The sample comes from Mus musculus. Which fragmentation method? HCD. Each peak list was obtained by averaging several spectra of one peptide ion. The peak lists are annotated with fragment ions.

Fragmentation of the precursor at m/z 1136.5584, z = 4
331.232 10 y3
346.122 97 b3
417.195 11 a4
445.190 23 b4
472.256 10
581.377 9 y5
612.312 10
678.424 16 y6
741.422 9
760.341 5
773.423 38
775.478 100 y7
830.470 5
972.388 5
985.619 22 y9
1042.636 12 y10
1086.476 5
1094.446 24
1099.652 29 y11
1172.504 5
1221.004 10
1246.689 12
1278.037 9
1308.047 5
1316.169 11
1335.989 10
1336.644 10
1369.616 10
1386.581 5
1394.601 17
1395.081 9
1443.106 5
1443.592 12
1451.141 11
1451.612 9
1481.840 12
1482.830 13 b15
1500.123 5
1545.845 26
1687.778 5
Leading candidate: SEEVPAVGIVPPPPILS(ph)DTSDSTAS(ph)AAEGLPAPMGGPLPPHLALK
Confidence: very weak, 10%
Alternative assignments: SEEVPAVGIVPPPPILSDTS(ph)DSTAS(ph)AAEGLPAPMGGPLPPHLALK - very weak, 10%; SEEVPAVGIVPPPPILSDTSDS(ph)TAS(ph)AAEGLPAPMGGPLPPHLALK - very weak, 10%; SEEVPAVGIVPPPPILS(ph)DTSDS(ph)TASAAEGLPAPMGGPLPPHLALK - very weak, 10%